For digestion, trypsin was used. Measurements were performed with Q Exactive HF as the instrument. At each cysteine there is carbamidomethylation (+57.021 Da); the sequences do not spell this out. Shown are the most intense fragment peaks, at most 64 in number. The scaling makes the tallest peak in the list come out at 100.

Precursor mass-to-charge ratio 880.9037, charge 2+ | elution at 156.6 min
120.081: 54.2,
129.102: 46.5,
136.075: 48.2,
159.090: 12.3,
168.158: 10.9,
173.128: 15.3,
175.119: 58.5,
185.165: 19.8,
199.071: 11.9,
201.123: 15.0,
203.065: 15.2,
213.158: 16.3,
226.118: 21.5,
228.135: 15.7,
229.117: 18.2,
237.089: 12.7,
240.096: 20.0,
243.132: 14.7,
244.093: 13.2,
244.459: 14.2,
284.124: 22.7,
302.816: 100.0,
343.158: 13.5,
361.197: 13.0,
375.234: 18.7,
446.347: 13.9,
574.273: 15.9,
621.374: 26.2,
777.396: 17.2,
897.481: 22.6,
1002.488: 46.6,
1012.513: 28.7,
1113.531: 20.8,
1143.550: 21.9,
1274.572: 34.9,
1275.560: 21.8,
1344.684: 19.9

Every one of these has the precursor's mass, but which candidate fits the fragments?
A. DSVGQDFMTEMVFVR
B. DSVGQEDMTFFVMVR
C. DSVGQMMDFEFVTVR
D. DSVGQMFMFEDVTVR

Best fit: C

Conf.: 99%
Peak annotations: 175.119 (y1 +R), 375.234 (y3 +TV), 621.374 (y5 +FV), 897.481 (y7 +FE), 1012.513 (y8 +D), 1143.550 (y9 +M), 1274.572 (y10 +M), 203.065 (b2 +DS), 284.124 (b3-H2O), 120.081 (Imm-F)